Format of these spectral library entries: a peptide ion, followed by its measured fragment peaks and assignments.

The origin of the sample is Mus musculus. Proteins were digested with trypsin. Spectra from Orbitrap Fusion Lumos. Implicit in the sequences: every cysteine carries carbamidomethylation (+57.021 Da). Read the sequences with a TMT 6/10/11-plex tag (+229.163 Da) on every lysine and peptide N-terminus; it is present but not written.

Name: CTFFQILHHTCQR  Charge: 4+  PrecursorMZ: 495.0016
<peaks>
120.0811 , 100.0 imm F
165.1026 , 5.5
166.0614 , 2.6
175.1193 , 6.8 y1
177.6210 , 2.2
191.6185 , 2.0
196.1448 , 4.5
197.1288 , 3.2
200.1317 , 2.2
209.6201 , 2.5
214.1554 , 4.3 int. QI-CO
223.1256 , 2.2
223.1558 , 2.9 int. LH-CO
224.1397 , 2.2
230.1706 , 12.6 cleaved tag
232.1309 , 3.8
234.1241 , 3.0
239.1144 , 2.1 int. HT
242.1505 , 2.2 int. QI
248.1813 , 14.9
251.1510 , 5.4 int. LH
258.0991 , 2.9
275.1258 , 5.7 int. HH
276.1348 , 10.5 int. FQ
286.1516 , 1.9 y2-NH3
299.1922 , 2.5
326.1871 , 2.7
342.1564 , 4.4 y5-H2O++
343.2551 , 2.0
351.1617 , 7.3 y5++
362.2068 , 6.6 a1
364.2351 , 2.2 int. ILH
376.2766 , 3.0
389.2190 , 2.0 int. FQI
390.2017 , 23.3 b1
400.2401 , 4.1
410.6861 , 2.8 y6-H2O++
419.6912 , 10.1 y6++
447.2232 , 6.4
447.2721 , 2.4
462.8177 , 3.0
463.2092 , 4.5 y3
463.2544 , 13.4 a2
473.2390 , 6.8 b2-H2O
475.2674 , 2.1
476.2334 , 2.5 y7++
491.2495 , 39.5 b2
564.2570 , 20.8 y4
566.2967 , 2.3
587.7998 , 2.8 y9-H2O++
588.2928 , 3.3 y9-NH3++
594.2919 , 3.2
610.3228 , 11.9 a3
620.3074 , 2.7 b3-H2O
638.3182 , 21.8 b3
683.3053 , 4.4 y5-H2O
684.2899 , 3.8 y5-NH3
701.3162 , 37.5 y5
757.3923 , 1.9 a4
785.3870 , 4.4 b4
838.3747 , 16.6 y6
913.4457 , 2.0 b5
951.4587 , 8.2 y7
1064.5411 , 2.2 y8
</peaks>
ID confidence: 99%

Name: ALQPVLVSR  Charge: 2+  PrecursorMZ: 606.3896
<peaks>
120.0810 , 5.5
136.0759 , 6.6
158.0927 , 5.9 y1-NH3
169.1338 , 6.2
173.1499 , 6.1
175.1192 , 19.5 y1
176.1599 , 8.0
186.1532 , 5.4
188.1599 , 9.0
197.1287 , 6.0
229.1672 , 4.2
230.1705 , 100.0 cleaved tag
245.1248 , 5.9 y2-NH3
248.1811 , 50.3
273.2128 , 9.0 a1
280.2206 , 8.0
294.2183 , 6.7
301.2078 , 17.8 b1
310.2130 , 7.8
320.2056 , 4.0
336.7629 , 7.0
372.2816 , 8.0
376.2764 , 33.8
377.2392 , 5.6
386.2972 , 4.3 a2
406.2190 , 4.0
407.7725 , 13.4
408.2738 , 85.2
414.2921 , 12.7 b2
463.3085 , 27.5
464.8159 , 9.3
489.3606 , 4.6
494.3344 , 8.7
499.3268 , 5.1
508.3319 , 16.1
514.2982 , 11.3
542.3507 , 41.1 b3
551.3559 , 15.5
556.3475 , 5.9 y5-NH3
564.8522 , 7.0
565.3533 , 36.0
574.3406 , 10.0
587.4295 , 4.6
591.3671 , 21.0
600.8896 , 5.3
614.8875 , 4.5
657.4133 , 5.4
658.4139 , 6.4
670.4255 , 14.5 y6
690.4351 , 4.8
700.4191 , 4.0
738.4720 , 11.7 b5
798.4828 , 4.1 y7
815.5403 , 12.5
831.0049 , 5.5
851.5558 , 6.4 b6
891.5110 , 4.8
911.5673 , 7.8 y8
982.6021 , 4.3
1004.5936 , 5.3
1053.6348 , 10.0
1054.6400 , 24.8
1057.6484 , 13.5
1129.6976 , 9.8
</peaks>
ID confidence: 99%

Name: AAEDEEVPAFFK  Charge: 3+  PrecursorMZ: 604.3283
<peaks>
120.0812 , 22.3 imm F
136.0761 , 10.3
141.1027 , 37.7 int. PA-CO
169.0977 , 39.6 int. PA
169.1341 , 1.8
173.1500 , 3.3
175.1195 , 5.0
176.1602 , 4.3
178.3001 , 3.4
183.1136 , 2.3
188.1601 , 2.3
191.1184 , 2.7
201.1239 , 2.7
213.0876 , 4.9
229.1677 , 2.0
230.1709 , 67.4 cleaved tag
241.0824 , 3.7
248.1814 , 16.8
267.1495 , 2.2
273.2133 , 6.7 a1
284.1610 , 2.0
301.2081 , 16.2 b1
312.1565 , 3.5
313.2448 , 3.0
314.1614 , 1.8
316.1665 , 6.9 int. PAF
330.2712 , 2.7
331.2555 , 1.9
344.2498 , 1.9 a2
352.1447 , 11.0
359.2503 , 2.9 y1-NH3
372.2454 , 11.8 b2
376.2769 , 100.0 y1
380.1396 , 7.8
419.7550 , 2.8 y5++
444.2678 , 1.8
447.3135 , 3.5
473.2935 , 3.3 a3
475.3445 , 2.1
489.3611 , 64.9
491.3041 , 3.4
499.3448 , 1.7
501.2885 , 13.8 b3
509.1830 , 3.2
520.3288 , 3.0
523.3454 , 45.8 y2
543.3712 , 2.1
544.3308 , 3.8
560.2902 , 1.7
586.3770 , 5.9
598.3040 , 2.5 b4-H2O
616.3155 , 53.8 b4
665.3281 , 1.9
670.4142 , 41.6 y3
700.4571 , 9.0
717.3632 , 16.3 a5
729.3987 , 2.0
741.4515 , 24.2 y4
745.3583 , 49.8 b5
838.5042 , 29.8 y5
846.4055 , 30.9 a6
874.4002 , 73.7 b6
945.4730 , 6.2 a7
973.4694 , 9.9 b7
</peaks>
ID confidence: 99%

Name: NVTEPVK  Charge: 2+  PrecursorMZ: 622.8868
<peaks>
120.0810 , 3.9
136.0759 , 15.2
141.1023 , 3.5
153.1387 , 6.5
158.0926 , 4.1
173.1499 , 7.0
175.1192 , 12.9
175.1564 , 5.3
176.1600 , 6.8
185.0557 , 3.7
186.1532 , 5.6
188.1599 , 9.9
222.1574 , 3.1
229.1671 , 5.0
230.1705 , 100.0 cleaved tag
247.1972 , 4.8
248.1812 , 39.0
273.2129 , 8.4
301.2079 , 6.8
316.2189 , 8.6 a1
329.5444 , 3.8
344.2138 , 50.8 b1
359.2138 , 4.1
367.8860 , 3.5
368.2196 , 4.3
376.2765 , 59.5 y1
383.2146 , 4.3
415.2694 , 4.1
415.2874 , 18.5 a2
443.2823 , 24.7 b2
444.2308 , 3.7
468.9388 , 3.5
475.3451 , 8.2 y2
485.3287 , 3.6
493.8124 , 6.4
537.3356 , 5.5
542.8109 , 6.1
544.3302 , 17.6 b3
551.3259 , 11.9
558.3305 , 3.4
572.3981 , 66.7 y3
578.3350 , 5.4
583.3565 , 3.1
614.3757 , 3.4 parent-NH3++
629.3456 , 3.3
645.3782 , 11.9 a4
655.3616 , 5.5 b4-H2O
665.3945 , 8.2
668.3825 , 3.1
673.3732 , 39.8 b4
675.3896 , 5.9
683.4288 , 6.7 y4-H2O
701.4424 , 9.3 y4
753.9303 , 3.4
770.4257 , 4.4 b5
802.4890 , 14.1 y5
841.4987 , 6.0 a6
869.4945 , 7.0 b6
901.5574 , 8.2 y6
1015.5959 , 3.8
1070.6167 , 3.1
1086.6375 , 10.2
1087.6368 , 20.6
1089.6429 , 10.6
</peaks>
ID confidence: 99%

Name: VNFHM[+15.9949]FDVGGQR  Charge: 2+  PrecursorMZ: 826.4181
<peaks>
138.0551 , 7.4
149.2102 , 4.8
158.0925 , 9.3 y1-NH3
158.1367 , 5.0
159.1331 , 7.4
175.1191 , 22.3 y1
176.1597 , 5.1
180.3074 , 5.3
188.1598 , 13.2
221.1034 , 6.3
230.1703 , 100.0 cleaved tag
243.1099 , 4.9 int. GGQ
248.1809 , 32.7
272.1378 , 4.6
285.1348 , 5.1
301.2440 , 21.1 a1
329.2391 , 24.0 b1
335.4775 , 5.2
343.2542 , 9.3
346.1396 , 5.9
350.2121 , 7.2
364.2084 , 18.5
376.2759 , 15.9
398.1712 , 4.8
400.1940 , 10.1 y4-NH3
405.7275 , 8.3
415.2883 , 5.5 a2
417.2193 , 11.8 y4
443.2816 , 35.4 b2
444.5972 , 5.0
483.1985 , 6.0
485.2468 , 19.4
500.2686 , 11.8
503.2684 , 7.1
516.2891 , 65.2 y5
537.2769 , 7.4
562.3551 , 29.5 a3
590.3500 , 26.2 b3
699.4142 , 26.0 a4
727.4084 , 13.9 b4
763.4573 , 7.4
778.3828 , 7.5 y7
794.9153 , 13.5
810.4439 , 7.3 b5-CH4SO
861.4195 , 11.6 y8-CH4SO
904.5031 , 4.9
998.4804 , 10.0 y9-CH4SO
1072.5403 , 9.1 b7-CH4SO
1259.5930 , 9.8 y11-CH4SO
1335.0214 , 5.6
1431.6945 , 10.3
</peaks>
ID confidence: 99%

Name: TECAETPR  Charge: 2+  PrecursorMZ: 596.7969
<peaks>
136.0758 , 17.1
140.0819 , 9.1
158.0926 , 22.9 y1-NH3
173.1497 , 8.5
175.1191 , 80.9 y1
176.1601 , 9.0
178.3000 , 13.3
188.1600 , 8.6
198.0874 , 8.6
212.1393 , 10.0
230.1704 , 100.0 cleaved tag
245.1250 , 7.4
255.1454 , 30.0 y2-NH3
269.1247 , 8.6
272.1721 , 25.4 y2
301.2079 , 9.4
304.1618 , 19.1
329.1938 , 7.4
330.2341 , 7.7
331.2184 , 8.4 b1
342.1784 , 10.3
350.2032 , 10.6
358.2297 , 9.1
373.2203 , 11.6 y3
376.2756 , 21.2
431.7351 , 13.9
458.2723 , 12.7
460.2621 , 8.8 b2
473.2559 , 17.2
515.7607 , 7.9
516.2985 , 10.3
519.2614 , 9.5
524.2797 , 9.9
532.2518 , 15.1
541.3096 , 61.0
544.2943 , 10.3
554.6080 , 21.6
563.9724 , 7.8
564.7960 , 25.6
574.7833 , 12.4
579.2964 , 8.7
579.7903 , 7.8
588.2829 , 59.5 parent-NH3++
615.3084 , 9.1
620.2910 , 16.4 b3
674.3474 , 9.1
679.8293 , 7.8
689.4372 , 7.3
691.3273 , 18.3 b4
707.3418 , 12.0
720.4103 , 7.5
733.3291 , 7.7 y6
735.3364 , 21.2
772.3639 , 18.0
817.3913 , 7.4
820.3711 , 32.6 b5
834.4033 , 10.5
994.4425 , 7.6
1034.4624 , 8.6
1034.5325 , 11.5
1035.4602 , 31.2
1035.5331 , 23.6
1037.5413 , 14.9
1038.4680 , 12.8
</peaks>
ID confidence: 99%